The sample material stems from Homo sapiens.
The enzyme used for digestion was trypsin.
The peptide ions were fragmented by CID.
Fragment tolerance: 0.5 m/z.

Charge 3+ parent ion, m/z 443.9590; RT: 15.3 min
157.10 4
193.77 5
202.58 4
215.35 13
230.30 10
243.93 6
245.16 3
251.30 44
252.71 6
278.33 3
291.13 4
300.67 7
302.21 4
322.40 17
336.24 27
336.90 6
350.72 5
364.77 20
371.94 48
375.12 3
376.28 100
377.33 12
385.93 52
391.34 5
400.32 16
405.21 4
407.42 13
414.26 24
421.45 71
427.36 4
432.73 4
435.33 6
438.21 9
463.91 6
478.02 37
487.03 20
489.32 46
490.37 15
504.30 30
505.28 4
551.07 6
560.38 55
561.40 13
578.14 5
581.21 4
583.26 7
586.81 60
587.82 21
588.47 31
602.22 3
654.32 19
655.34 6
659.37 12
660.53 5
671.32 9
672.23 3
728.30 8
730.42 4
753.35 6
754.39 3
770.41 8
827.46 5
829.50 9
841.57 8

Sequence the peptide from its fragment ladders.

In neutral form, the 3+ precursor at m/z 443.9590 has a mass of 1328.855 Da.

Starting from water plus a proton (19.018), the y series reads from the C-terminus:
y1 376.28: +357.26 = K(+229.16)
y2 489.32: +113.04 = L/I
y3 560.38: +71.06 = A
y4 659.37: +98.99 = V
y5 730.42: +71.05 = A
y6 829.50: +99.08 = V
Remainder from the last y ion to MH+: 500.36 = a gap consistent with D + R, after taking off the terminal +229.16

Reading the b ions from the N-terminus, with a proton (1.007) as the start:
b 671.32: +670.31 = residues left unassigned
b 770.41: +99.09 = V
b 841.57: +71.16 = A
Step from the final b ion to the whole peptide (MH+ - H2O): 470.28 = a gap consistent with K(+229.16) + L/I

Sequence with mass gaps: [500.36 Da]VAVALK(tmt). L is written for L/I.

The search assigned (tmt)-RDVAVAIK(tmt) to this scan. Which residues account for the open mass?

500.36 Da is (tmt)-RD, whose residues add up to 500.291.
Total: 1328.855 Da calculated, 1328.855 Da from the precursor.

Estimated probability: 0.99
Fragment annotation:
y1	376.28
y2	489.32
y3	560.38
y4	659.37
y5	730.42
y6	829.50
b2++	251.30
b3++	300.67
b4	671.32
b4++	336.24
b5	770.41
b5++	385.93
b6	841.57
b6++	421.45
b7++	478.02
b3-NH3	583.26
b4-NH3	654.32
prec-H2O+++	438.21
y1 13C	377.33
y2 13C	490.37
y3 13C	561.40
b4-NH3 13C	655.34
y4 13C	660.53
b4 13C	672.23